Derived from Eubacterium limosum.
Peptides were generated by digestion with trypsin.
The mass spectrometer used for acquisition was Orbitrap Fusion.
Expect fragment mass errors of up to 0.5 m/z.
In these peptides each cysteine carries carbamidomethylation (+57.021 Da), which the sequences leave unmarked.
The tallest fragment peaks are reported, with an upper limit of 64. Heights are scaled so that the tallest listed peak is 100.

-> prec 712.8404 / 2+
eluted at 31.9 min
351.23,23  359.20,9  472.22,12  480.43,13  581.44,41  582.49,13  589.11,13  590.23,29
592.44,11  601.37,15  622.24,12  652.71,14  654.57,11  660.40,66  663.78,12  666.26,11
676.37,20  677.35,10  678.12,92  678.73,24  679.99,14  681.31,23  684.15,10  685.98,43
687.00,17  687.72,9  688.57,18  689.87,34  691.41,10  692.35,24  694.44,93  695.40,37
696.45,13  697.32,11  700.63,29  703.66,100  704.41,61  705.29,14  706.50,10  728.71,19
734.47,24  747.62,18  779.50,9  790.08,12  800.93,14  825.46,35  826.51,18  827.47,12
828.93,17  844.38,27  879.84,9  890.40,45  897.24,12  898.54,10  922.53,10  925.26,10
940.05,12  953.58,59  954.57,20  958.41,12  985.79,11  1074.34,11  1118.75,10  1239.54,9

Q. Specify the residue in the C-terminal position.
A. Lysine (K).

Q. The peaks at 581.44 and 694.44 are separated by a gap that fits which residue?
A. The match is leucine or isoleucine (L/I): gap 113.00, residue mass 113.08.

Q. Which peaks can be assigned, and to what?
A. {"351.23": "y3", "359.20": "b4", "472.22": "b5", "480.43": "y4", "581.44": "y5", "582.49": "y5 M+1", "676.37": "y6-H2O", "694.44": "y6", "695.40": "y6 M+1", "703.66": "precursor-H2O++", "825.46": "y7", "826.51": "y7 M+1", "844.38": "b8", "953.58": "y8", "954.57": "y8 M+1"}

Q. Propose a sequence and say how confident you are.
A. GEGDIQMLTEFGK
Certainty: 99%

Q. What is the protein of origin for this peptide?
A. Riboflavin biosynthesis protein (B2M23_19020, A0AAC9QXP7), residues 126 to 138; it is shared, with other genes numbering 1.